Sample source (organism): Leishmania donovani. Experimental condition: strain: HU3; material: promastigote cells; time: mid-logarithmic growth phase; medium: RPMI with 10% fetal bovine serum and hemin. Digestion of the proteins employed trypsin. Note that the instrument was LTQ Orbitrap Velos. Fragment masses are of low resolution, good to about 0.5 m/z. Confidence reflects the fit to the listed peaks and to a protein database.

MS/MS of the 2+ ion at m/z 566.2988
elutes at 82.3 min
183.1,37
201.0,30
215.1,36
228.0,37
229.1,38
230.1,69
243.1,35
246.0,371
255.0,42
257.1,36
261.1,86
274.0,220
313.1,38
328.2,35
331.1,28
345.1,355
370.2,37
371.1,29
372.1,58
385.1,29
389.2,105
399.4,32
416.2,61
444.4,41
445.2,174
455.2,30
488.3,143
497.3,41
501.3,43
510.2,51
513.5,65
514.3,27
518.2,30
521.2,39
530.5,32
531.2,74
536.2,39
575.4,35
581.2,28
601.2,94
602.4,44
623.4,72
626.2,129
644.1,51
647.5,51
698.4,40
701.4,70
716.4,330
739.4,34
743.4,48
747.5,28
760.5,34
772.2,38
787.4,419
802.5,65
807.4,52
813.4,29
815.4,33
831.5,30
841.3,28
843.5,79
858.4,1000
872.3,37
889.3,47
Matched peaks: 261.1: y3, 389.2: y4, 488.3: y5, 601.2: y6, 716.4: y7, 787.4: y8, 858.4: y9, 274.0: b2, 345.1: b3, 416.2: b4, 531.2: b5, 743.4: b7, 243.1: y3-H2O, 372.1: y4-NH3, 698.4: y7-H2O, 626.2: b6-H2O, 246.0: a2, 602.4: y6 13C
Interpretation: C[+57.0215]LAADIVQGGK
Reliability: 99%
Lower-ranked matches: none found
Mods: carbamidomethylation on C1; Theoretical neutral mass: 1130.5754 Da; Error: +6.8 ppm; Explained intensity: 64%; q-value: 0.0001